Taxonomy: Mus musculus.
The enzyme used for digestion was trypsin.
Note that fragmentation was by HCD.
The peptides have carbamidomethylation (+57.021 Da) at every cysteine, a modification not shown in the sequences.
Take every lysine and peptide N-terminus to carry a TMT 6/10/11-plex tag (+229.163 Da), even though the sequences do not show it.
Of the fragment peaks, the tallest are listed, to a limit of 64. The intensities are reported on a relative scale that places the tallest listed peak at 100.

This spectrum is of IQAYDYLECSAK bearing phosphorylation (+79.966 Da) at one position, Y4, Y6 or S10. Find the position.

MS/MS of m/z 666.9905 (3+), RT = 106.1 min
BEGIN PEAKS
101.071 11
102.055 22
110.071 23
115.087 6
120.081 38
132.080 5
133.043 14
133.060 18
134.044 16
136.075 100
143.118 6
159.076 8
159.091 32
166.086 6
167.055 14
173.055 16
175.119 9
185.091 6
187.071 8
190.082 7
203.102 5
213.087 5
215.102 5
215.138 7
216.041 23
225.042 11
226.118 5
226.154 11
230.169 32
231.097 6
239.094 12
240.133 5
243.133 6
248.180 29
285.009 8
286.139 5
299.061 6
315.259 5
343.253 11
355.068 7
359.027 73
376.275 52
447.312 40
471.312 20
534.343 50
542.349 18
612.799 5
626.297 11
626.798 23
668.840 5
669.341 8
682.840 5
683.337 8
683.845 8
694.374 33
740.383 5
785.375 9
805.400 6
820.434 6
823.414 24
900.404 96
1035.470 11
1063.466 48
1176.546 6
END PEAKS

It is Y4, and not Y6, that fits b4 at 785.375 and b5 at 900.404. y3 at 534.343, b5 at 900.404 and b6 at 1063.466: consistent with Y4, not with S10. Assigned site Y4: IQAY[Phospho]DYLECSAK.

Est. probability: 0.99
Explained peaks:
  136.08 immonium Y
  900.40 b5
  376.28 y1
  534.34 y3
  1063.47 b6
  447.31 y2
  694.37 y4
  230.17 tag ion
  823.41 y5
  216.04 immonium Y(ph)
  102.06 immonium E
  471.31 b2
  542.35 b3
  133.04 immonium C(cam)
  101.07 immonium Q
  343.25 b1
  1035.47 a6
  785.38 b4
  159.08 int(SA)
  215.14 int(LE-CO)
  243.13 int(LE)
  1176.55 b7
  805.40 y5-H2O
  315.26 a1